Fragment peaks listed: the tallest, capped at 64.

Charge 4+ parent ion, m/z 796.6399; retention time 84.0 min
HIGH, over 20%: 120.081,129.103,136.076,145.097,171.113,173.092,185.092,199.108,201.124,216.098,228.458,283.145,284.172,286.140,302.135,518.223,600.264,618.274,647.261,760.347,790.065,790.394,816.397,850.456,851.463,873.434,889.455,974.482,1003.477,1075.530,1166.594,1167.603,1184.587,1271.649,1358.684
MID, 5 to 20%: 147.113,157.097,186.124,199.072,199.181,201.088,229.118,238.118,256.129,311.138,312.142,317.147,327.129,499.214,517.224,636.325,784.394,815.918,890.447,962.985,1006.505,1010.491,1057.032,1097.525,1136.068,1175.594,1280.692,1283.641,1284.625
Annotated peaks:
147.113 → y1 +K
284.172 → y2 +H
518.223 → y4 +CM
647.261 → y5 +E
760.347 → y6 +L
873.434 → y7 +L
974.482 → y8 +T
1075.530 → y9 +T
1271.649 → y11 +PV
636.325 → y11++
1358.684 → y12 +S
815.918 → y15++ +SGK
889.455 → y16++ +F
962.985 → y17++ +F
1006.505 → y18++ +S
1057.032 → y19++ +T
1136.068 → y21++ +SA
1184.587 → y22++ +P
790.065 → y22+++
1283.641 → y24++ +PT
173.092 → b2 +TA
302.135 → b3 +E
517.224 → b5 +SQ
618.274 → b6 +T
129.103 → y1-H2O
1175.594 → y22-H2O++
499.214 → b5-H2O
600.264 → b6-H2O
145.097 → a2
157.097 → int PS-CO
171.113 → int TP-CO
185.092 → int PS
186.124 → int GK
199.108 → int TP
201.088 → int AE
201.124 → int VT
216.098 → int SQ
238.118 → int PSA-H2O
256.129 → int PSA
286.140 → int TPS
317.147 → int SQT
120.081 → immonium F
790.394 → y22+++ isotope
Candidates: {"TAESQTPTPSATSFFSGKSPVTTLLECMHK": "confident, 99%"}
Modifications: none; Calculated mass: 3182.5264 Da; Precursor mass error: +1.3 ppm; Bond coverage: 21 of 29; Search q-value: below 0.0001; Observed mass: 3182.530 Da

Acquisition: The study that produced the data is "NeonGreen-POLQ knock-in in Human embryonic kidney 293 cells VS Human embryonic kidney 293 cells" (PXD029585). The sample is from Homo sapiens. The proteins had been digested by trypsin. Instrument and fragmentation method: Orbitrap Exploris 480, HCD.